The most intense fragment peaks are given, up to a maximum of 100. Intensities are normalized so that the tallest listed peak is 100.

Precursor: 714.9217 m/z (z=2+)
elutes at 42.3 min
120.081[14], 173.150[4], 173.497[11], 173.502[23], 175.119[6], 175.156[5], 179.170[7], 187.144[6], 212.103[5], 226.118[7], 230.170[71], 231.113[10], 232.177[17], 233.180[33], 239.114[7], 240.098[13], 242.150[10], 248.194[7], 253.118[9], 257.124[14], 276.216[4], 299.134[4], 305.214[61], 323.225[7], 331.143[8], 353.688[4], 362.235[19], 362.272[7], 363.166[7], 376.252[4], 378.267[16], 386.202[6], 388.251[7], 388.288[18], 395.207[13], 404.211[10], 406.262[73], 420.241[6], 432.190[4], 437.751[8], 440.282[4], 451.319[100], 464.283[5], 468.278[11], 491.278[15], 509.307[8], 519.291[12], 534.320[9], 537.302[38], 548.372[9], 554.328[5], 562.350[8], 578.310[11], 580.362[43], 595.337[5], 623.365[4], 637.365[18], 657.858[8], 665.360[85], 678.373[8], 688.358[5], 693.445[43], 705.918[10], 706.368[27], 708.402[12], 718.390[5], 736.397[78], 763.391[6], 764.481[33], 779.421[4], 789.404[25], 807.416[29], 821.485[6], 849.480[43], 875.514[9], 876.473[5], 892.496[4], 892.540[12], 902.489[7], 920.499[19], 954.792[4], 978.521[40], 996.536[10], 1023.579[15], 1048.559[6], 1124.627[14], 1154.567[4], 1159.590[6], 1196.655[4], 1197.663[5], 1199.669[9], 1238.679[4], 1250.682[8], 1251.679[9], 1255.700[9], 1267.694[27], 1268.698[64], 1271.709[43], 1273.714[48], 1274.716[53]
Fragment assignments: 451.319 [y1+]; 580.362 [y2+]; 693.445 [y3+]; 764.481 [y4+]; 892.540 [y5+]; 1023.579 [y6+]; 406.262 [b1+]; 537.302 [b2+]; 665.360 [b3+]; 736.397 [b4+]; 849.480 [b5+]; 978.521 [b6+]; 562.350 [y2-H2O+]; 875.514 [y5-NH3+]; 519.291 [b2-H2O+]; 718.390 [b4-H2O+]; 378.267 [a1+]; 509.307 [a2+]; 637.365 [a3+]; 708.402 [a4+]; 821.485 [a5+]; 705.918 [prec-H2O++]; 331.143 [int MQA]; 305.214 [intact tag]
Candidates, best first:
  (tmtpro)-TMQALEK(tmtpro)	0.99
PTMs: a TMTpro tag on the N-terminus and a TMTpro tag on K7 | Matched intensity: 45% | Cleavages seen: 6 of 6 | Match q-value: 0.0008 | Residues whose order the peaks leave open: none

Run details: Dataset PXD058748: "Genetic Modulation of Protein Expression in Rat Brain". The sample was obtained from Rattus norvegicus. The digesting enzyme was trypsin. The fragmentation method was HCD, and the measurements were made on Orbitrap Fusion.